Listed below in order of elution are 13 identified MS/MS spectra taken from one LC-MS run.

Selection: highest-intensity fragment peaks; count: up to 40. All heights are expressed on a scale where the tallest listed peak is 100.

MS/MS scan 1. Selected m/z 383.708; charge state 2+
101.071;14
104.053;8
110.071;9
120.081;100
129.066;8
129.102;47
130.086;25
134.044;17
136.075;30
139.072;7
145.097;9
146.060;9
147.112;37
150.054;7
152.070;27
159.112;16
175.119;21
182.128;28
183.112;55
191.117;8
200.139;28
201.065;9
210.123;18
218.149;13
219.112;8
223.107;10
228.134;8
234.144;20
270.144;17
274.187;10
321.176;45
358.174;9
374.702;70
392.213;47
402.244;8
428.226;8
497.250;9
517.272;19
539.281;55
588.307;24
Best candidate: QVFASSK
Est. probability: 99%
Formula: C34H55N9O11
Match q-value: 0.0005
Assignments: 101.071 (a1), 120.081 (F immonium), 129.102 (y1-H2O), 130.086 (y1-NH3), 147.112 (y1), 191.117 (internal FA-CO), 200.139 (a2), 210.123 (b2-H2O), 219.112 (internal FA), 228.134 (b2), 234.144 (y2), 270.144 (y5^2), 321.176 (y3), 358.174 (b3-NH3), 374.702 (p-H2O^2), 392.213 (y4), 428.226 (b4-H2O), 539.281 (y5)

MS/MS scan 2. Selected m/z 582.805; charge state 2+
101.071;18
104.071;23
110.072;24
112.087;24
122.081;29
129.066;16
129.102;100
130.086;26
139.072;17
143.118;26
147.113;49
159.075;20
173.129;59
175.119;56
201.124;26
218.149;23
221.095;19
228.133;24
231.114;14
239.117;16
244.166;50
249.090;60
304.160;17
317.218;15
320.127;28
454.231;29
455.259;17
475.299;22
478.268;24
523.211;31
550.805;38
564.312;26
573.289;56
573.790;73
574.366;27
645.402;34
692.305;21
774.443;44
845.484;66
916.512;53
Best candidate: M[Oxidation]TAAEAVATKR
Est. probability: 99%
Formula: C47H85N15O17S
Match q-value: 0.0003
From protein: Lipoxygenase (AXG93_2507s1220, A0A176W5K5)
Assignments: 112.087 (R-NH3 immonium), 175.119 (y1), 221.095 (a2), 249.090 (b2), 320.127 (b3), 475.299 (y4), 550.805 (p-CH4SO^2), 574.366 (y5), 645.402 (y6), 774.443 (y7), 845.484 (y8), 916.512 (y9)

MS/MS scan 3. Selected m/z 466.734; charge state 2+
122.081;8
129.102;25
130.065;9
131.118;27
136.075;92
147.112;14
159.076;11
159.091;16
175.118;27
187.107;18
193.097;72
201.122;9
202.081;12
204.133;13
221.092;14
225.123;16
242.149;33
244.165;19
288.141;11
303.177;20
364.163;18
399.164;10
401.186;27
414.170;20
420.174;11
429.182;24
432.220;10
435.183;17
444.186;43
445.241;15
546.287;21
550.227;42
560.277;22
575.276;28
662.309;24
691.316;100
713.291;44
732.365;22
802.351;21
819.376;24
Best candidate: IQMQEQR
Est. probability: 99%
Formula: C37H65N13O13S
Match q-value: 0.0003
Assignments: 175.118 (y1), 225.123 (b2-NH3), 242.149 (b2), 303.177 (y2), 401.186 (y6-H2O^2), 432.220 (y3), 560.277 (y4), 691.316 (y5), 802.351 (y6-NH3), 819.376 (y6)

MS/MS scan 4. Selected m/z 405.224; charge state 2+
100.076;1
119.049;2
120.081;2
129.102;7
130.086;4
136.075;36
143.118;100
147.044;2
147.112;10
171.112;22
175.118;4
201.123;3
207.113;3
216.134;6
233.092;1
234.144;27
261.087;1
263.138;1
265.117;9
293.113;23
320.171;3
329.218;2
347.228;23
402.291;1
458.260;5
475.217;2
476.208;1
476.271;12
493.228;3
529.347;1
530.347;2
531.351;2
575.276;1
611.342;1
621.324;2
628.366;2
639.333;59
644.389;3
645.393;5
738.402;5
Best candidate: AVYELSK
Est. probability: 99%
Formula: C37H60N8O12
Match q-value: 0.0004
Assignments: 129.102 (y1-H2O), 130.086 (y1-NH3), 136.075 (Y immonium), 143.118 (a2), 147.112 (y1), 171.112 (b2), 201.123 (internal LS), 216.134 (y2-H2O), 234.144 (y2), 263.138 (internal VY), 265.117 (internal YE-CO), 293.113 (internal YE), 320.171 (y5^2), 329.218 (y3-H2O), 347.228 (y3), 458.260 (y4-H2O), 476.271 (y4), 493.228 (internal YELS), 621.324 (y5-H2O), 639.333 (y5), 738.402 (y6)

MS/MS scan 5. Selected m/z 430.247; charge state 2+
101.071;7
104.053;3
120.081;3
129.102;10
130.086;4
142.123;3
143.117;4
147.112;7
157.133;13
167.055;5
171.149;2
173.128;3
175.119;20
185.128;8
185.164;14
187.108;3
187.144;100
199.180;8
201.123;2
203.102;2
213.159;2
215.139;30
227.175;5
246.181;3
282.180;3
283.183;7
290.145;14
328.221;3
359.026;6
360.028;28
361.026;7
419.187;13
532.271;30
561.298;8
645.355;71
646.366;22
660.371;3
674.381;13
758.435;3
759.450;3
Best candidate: TLLLEDR
Est. probability: 99%
Formula: C37H66N10O13
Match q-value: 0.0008
From protein: Nuclear pore complex protein Nup205 (AXG93_977s1120, A0A176WBF7)
Assignments: 175.119 (y1), 187.144 (a2), 199.180 (internal LL-CO), 215.139 (b2), 227.175 (internal LL), 290.145 (y2), 328.221 (b3), 419.187 (y3), 532.271 (y4), 645.355 (y5), 758.435 (y6)

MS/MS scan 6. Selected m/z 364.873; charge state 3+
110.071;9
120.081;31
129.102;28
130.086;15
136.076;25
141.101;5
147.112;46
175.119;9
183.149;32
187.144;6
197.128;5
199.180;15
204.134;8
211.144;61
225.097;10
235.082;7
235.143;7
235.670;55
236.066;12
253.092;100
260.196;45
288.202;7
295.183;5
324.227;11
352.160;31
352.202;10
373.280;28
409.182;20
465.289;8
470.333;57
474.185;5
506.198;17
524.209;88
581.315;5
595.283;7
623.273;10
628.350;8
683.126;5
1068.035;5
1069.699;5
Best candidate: DHVGDVPLIK
Est. probability: 99%
Formula: C49H81N13O15
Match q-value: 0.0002
Assignments: 110.071 (H immonium), 129.102 (y1-H2O), 130.086 (y1-NH3), 147.112 (y1), 183.149 (internal PL-CO), 187.144 (y3^2), 197.128 (internal VP), 211.144 (internal PL), 225.097 (a2), 235.082 (b2-H2O), 235.670 (y4^2), 253.092 (b2), 260.196 (y2), 324.227 (internal PLI), 352.160 (b3), 373.280 (y3), 409.182 (b4), 470.333 (y4), 506.198 (b5-H2O), 524.209 (b5), 595.283 (a6), 623.273 (b6)

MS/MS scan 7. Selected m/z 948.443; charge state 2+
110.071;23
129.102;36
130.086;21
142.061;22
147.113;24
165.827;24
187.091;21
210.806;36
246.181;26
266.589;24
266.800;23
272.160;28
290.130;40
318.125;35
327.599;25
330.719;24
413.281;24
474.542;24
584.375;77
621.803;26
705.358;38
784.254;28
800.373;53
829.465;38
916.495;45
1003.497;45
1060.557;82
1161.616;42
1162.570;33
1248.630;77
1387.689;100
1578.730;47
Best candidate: WMSNESTGSSSSAPAAVVK
Est. probability: 99%
Formula: C79H126N22O30S
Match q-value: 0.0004
From protein: CUE domain-containing protein (AXG93_1420s1070, A0A176VWQ8)
Assignments: 129.102 (y1-H2O), 130.086 (y1-NH3), 147.113 (y1), 246.181 (y2), 290.130 (a2), 318.125 (b2), 584.375 (y6), 829.465 (y9), 916.495 (y10), 1060.557 (y12), 1161.616 (y13), 1248.630 (y14), 1578.730 (y17)

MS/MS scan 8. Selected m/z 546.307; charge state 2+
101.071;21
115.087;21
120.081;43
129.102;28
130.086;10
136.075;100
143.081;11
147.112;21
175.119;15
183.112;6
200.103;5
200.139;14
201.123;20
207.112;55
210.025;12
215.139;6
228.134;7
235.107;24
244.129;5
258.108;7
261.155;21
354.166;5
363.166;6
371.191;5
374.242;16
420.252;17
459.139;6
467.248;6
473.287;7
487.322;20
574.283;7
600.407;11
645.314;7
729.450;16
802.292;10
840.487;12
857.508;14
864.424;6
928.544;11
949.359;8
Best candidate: YAQEILLNK
Est. probability: 99%
Formula: C50H82N12O15
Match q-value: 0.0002
From protein: 1-phosphatidylinositol-3-phosphate 5-kinase (AXG93_4324s1170, A0A176VZV8)
Assignments: 101.071 (Q immonium), 129.102 (y1-H2O), 130.086 (y1-NH3), 136.075 (Y immonium), 147.112 (y1), 200.103 (internal AQ), 200.139 (internal LN-CO), 207.112 (a2), 228.134 (internal LN), 235.107 (b2), 244.129 (y2-NH3), 258.108 (internal QE), 261.155 (y2), 363.166 (b3), 371.191 (internal QEI), 374.242 (y3), 420.252 (y7-H2O^2), 487.322 (y4), 600.407 (y5), 729.450 (y6), 840.487 (y7-NH3), 857.508 (y7), 928.544 (y8)

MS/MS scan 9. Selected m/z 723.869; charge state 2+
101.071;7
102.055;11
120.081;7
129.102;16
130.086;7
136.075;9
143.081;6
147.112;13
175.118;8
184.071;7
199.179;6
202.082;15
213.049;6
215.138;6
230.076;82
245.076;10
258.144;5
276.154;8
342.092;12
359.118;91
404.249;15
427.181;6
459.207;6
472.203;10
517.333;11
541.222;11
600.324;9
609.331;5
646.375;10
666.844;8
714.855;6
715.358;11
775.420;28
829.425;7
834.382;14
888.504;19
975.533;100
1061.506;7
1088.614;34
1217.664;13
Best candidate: NDEISIEELKEK
Est. probability: 99%
Formula: C61H103N15O25
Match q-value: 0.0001
From protein: anthranilate synthase (AXG93_1550s1130, A0A176WQ25)
Assignments: 102.055 (E immonium), 129.102 (y1-H2O), 130.086 (y1-NH3), 147.112 (y1), 202.082 (a2), 213.049 (b2-NH3), 230.076 (b2), 245.076 (internal DE), 258.144 (y2-H2O), 276.154 (y2), 342.092 (b3-NH3), 359.118 (b3), 404.249 (y3), 459.207 (internal SIEE), 472.203 (b4), 517.333 (y4), 541.222 (b5-H2O), 600.324 (y10-H2O^2), 609.331 (y10^2), 646.375 (y5), 666.844 (y11^2), 714.855 (p-H2O^2), 715.358 (p-NH3^2), 775.420 (y6), 888.504 (y7), 975.533 (y8), 1088.614 (y9), 1217.664 (y10)

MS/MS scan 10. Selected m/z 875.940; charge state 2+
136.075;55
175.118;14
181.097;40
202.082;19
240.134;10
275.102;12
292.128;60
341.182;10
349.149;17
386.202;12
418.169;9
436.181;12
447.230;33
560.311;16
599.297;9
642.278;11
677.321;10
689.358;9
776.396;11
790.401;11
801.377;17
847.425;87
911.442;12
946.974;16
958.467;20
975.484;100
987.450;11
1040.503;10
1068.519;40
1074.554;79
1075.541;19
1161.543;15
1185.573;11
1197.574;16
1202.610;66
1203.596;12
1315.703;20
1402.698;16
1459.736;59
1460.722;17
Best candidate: YQGSLQVQGTEIGSGAR
Est. probability: 99%
Formula: C73H119N23O27
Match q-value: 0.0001
Assignments: 136.075 (Y immonium), 175.118 (y1), 202.082 (internal GSG), 275.102 (b2-NH3), 292.128 (b2), 349.149 (b3), 386.202 (internal QGSL), 418.169 (b4-H2O), 436.181 (b4), 447.230 (y5), 560.311 (y6), 677.321 (b6), 689.358 (y7), 776.396 (b7), 790.401 (y8), 847.425 (y9), 958.467 (y10-NH3), 975.484 (y10), 1074.554 (y11), 1185.573 (y12-NH3), 1202.610 (y12), 1315.703 (y13), 1459.736 (y15)

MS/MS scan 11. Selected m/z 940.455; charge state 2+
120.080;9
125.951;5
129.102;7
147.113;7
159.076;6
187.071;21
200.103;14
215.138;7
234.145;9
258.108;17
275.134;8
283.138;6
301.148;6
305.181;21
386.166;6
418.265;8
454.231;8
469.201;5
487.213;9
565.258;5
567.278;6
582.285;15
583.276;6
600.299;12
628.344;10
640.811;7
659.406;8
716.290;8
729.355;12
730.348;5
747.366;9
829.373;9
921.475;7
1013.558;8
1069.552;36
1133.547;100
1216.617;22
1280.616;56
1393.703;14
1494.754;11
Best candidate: GEAQTLFPDM[Oxidation]DQLIASK
Est. probability: 99%
Formula: C81H130N20O29S
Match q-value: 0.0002
From protein: Uncharacterized protein (AXG93_2294s1090, A0A176WFB3)
Assignments: 120.080 (F immonium), 129.102 (y1-H2O), 147.113 (y1), 159.076 (a2), 187.071 (b2), 200.103 (internal AQ), 215.138 (internal TL), 234.145 (y2), 258.108 (b3), 283.138 (internal AQT-H2O), 301.148 (internal AQT), 305.181 (y3), 386.166 (b4), 418.265 (y4), 469.201 (b5-H2O), 487.213 (b5), 567.278 (y10^2), 582.285 (b6-H2O), 583.276 (b6-NH3), 600.299 (b6), 640.811 (y11^2), 659.406 (y6), 716.290 (internal PDM[Oxidation]DQL), 729.355 (b7-H2O), 747.366 (b7), 921.475 (y8), 1069.552 (y10-CH4SO), 1133.547 (y10), 1216.617 (y11-CH4SO), 1280.616 (y11), 1393.703 (y12), 1494.754 (y13)

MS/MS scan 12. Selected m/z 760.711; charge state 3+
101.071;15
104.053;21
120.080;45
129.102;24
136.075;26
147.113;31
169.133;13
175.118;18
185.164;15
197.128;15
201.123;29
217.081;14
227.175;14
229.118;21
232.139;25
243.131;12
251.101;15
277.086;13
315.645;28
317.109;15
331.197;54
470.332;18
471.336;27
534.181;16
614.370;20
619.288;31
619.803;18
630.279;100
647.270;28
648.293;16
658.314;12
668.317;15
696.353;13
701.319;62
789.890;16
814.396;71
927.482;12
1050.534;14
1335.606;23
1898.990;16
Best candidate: YTSPAQITSTAMTLIAPEGDGR
Est. probability: 90%
Formula: C97H158N26O35S
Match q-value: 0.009
From protein: Uncharacterized protein (AXG93_903s1110, A0A176VZB9)
Assignments: 101.071 (Q immonium), 104.053 (M immonium), 136.075 (Y immonium), 175.118 (y1), 227.175 (internal LI), 232.139 (y2), 315.645 (y6^2), 630.279 (y6), 648.293 (b6), 701.319 (y7), 814.396 (y8), 927.482 (y9), 1335.606 (b13-H2O)

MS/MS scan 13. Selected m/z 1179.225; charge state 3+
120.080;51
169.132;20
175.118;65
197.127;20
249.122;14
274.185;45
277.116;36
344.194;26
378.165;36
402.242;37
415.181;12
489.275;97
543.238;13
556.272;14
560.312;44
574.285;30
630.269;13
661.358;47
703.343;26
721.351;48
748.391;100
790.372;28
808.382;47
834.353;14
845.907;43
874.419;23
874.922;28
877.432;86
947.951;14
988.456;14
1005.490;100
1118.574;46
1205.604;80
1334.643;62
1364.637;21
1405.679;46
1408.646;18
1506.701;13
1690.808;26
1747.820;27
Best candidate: FETPVFSPTTDQGFSFGPSTAESLQESTASQVR
Est. probability: 99%
Formula: C155H231N39O56
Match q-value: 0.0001
From protein: Uncharacterized protein (AXG93_2381s1380, A0A176VQ56)
Assignments: 120.080 (F immonium), 169.132 (internal PV-CO), 175.118 (y1), 197.127 (internal PV), 249.122 (a2), 274.185 (y2), 277.116 (b2), 344.194 (internal PVF), 378.165 (b3), 402.242 (y3), 415.181 (internal PTTD), 489.275 (y4), 543.238 (internal PTTDQ), 556.272 (b5-H2O), 560.312 (y5), 574.285 (b5), 661.358 (y6), 703.343 (y13^2), 721.351 (b6), 748.391 (y7), 790.372 (b7-H2O), 808.382 (b7), 845.907 (y16^2), 874.419 (y17^2), 874.922 (y17^2 iso1), 877.432 (y8), 947.951 (y18^2), 988.456 (y9-NH3), 1005.490 (y9), 1118.574 (y10), 1205.604 (y11), 1334.643 (y12), 1364.637 (y26^2), 1405.679 (y13), 1690.808 (y16), 1747.820 (y17)

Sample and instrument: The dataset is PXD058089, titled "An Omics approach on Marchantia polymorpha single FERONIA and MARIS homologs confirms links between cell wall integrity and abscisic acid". The sample was obtained from Marchantia polymorpha. The proteins underwent trypsin digestion. Run on Q Exactive Plus, fragmented with HCD.